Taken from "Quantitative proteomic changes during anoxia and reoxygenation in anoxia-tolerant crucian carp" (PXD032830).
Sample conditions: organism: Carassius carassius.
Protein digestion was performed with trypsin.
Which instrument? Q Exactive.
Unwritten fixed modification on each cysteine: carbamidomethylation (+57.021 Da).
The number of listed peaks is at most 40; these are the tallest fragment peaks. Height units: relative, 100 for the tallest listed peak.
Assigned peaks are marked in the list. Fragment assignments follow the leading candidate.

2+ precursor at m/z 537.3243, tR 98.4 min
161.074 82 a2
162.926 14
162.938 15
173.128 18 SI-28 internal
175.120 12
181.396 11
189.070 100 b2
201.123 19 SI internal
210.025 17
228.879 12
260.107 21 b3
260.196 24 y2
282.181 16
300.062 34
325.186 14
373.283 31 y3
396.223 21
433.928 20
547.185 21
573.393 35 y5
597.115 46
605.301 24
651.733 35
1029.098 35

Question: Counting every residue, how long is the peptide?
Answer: The peptide has 11 residues.

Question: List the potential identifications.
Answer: GMAAAVSILLK [very high]